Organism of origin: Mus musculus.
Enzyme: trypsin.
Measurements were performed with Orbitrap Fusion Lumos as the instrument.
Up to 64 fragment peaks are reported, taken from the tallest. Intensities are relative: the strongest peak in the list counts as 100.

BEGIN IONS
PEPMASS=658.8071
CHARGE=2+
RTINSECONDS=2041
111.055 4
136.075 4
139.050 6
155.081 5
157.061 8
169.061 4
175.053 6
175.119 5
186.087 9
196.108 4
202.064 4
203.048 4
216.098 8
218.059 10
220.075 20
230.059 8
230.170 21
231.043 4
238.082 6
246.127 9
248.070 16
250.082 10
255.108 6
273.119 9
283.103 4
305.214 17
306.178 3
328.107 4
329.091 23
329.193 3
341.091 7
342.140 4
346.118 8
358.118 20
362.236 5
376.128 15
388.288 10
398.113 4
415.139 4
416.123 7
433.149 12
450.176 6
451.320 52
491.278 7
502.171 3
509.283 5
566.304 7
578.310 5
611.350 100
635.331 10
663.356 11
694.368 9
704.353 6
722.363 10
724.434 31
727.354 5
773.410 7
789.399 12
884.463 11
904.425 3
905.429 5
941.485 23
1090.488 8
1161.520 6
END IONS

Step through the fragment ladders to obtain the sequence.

Neutral precursor mass: 1315.600 Da, from m/z 658.8071 at charge 2+.

y series from the C-terminal end, starting value H2O + H+ (19.018):
y1 451.320: +432.302 = K(+304.21)
y2 611.350: +160.030 = C(+57.02)
y3 724.434: +113.084 = L/I
y4 884.463: +160.029 = C(+57.02)
y5 941.485: +57.022 = G
Between the last y ion and the whole peptide (MH+): 375.12 = a stretch of undetermined residues

From the N-terminus, the b series, with one proton (1.007) as its origin:
b2 248.070: +247.063 = possibly C(+57.02) + S (order not shown)
b3 376.128: +128.058 = Q
b4 433.149: +57.021 = G

Result: <gap 247.063>QGC(cam)LC(cam)K(tmtpro), incomplete where a mass is shown. Leu and Ile weigh the same, so both are written L.

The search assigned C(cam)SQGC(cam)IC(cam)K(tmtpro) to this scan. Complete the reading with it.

- C(cam)S: calculated 247.063, observed 247.063
Whole peptide: calculated 1315.601 Da, measured 1315.600.

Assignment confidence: 99%
Identified fragments: QG internal 186.087, SQ internal 216.098, GC(cam) internal 218.059, a2 220.075, b2-H2O 230.059, b2 248.070, SQG-H2O internal 255.108, SQG internal 273.119, tag ion 305.214, QGC(cam) internal 346.118, b3-H2O 358.118, b3 376.128, b4-H2O 415.139, b4-NH3 416.123, b4 433.149, y1 451.320, y2 611.350, y3 724.434, y4 884.463, y5 941.485